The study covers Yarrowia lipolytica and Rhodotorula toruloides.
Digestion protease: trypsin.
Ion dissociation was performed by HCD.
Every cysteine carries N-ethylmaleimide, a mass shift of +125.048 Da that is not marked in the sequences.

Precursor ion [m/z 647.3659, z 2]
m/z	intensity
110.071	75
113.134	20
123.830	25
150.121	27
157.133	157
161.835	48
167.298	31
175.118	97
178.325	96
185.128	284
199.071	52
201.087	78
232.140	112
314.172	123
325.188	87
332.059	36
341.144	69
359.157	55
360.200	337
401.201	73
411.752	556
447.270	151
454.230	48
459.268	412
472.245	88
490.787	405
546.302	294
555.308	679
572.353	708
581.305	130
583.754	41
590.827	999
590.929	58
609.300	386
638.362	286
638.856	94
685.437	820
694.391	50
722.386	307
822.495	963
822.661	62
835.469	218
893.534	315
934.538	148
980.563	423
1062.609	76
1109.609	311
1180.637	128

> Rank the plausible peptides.
IAESAHLLVQGR
Confidence: 0.99

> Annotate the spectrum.
110.071: H immonium; 157.133: a2; 175.118: y1; 185.128: b2; 201.087: int(AE); 232.140: y2; 314.172: b3; 359.157: int(AESA); 360.200: y3; 401.201: b4; 411.752: y7²⁺; 447.270: y8²⁺; 454.230: b5-H2O; 459.268: y4; 472.245: b5; 490.787: y9²⁺; 546.302: y10-H2O²⁺; 555.308: y10²⁺; 572.353: y5; 581.305: a6; 590.827: y11²⁺; 609.300: b6; 638.362: prec-H2O²⁺; 638.856: prec-NH3²⁺; 685.437: y6; 694.391: a7; 722.386: b7; 822.495: y7; 835.469: b8; 893.534: y8; 934.538: b9; 980.563: y9; 1109.609: y10; 1180.637: y11

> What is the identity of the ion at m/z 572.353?
m/z 572.353 is assigned as y5, that is, the last 5 residues (LVQGR), charge 1+.

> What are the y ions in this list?
y1, y2, y3, y4, y5, y6, y7, y8, y9, y10 and y11.

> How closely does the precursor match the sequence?
The calculated m/z equals 647.3673; accordingly, the error equals -2.2 ppm.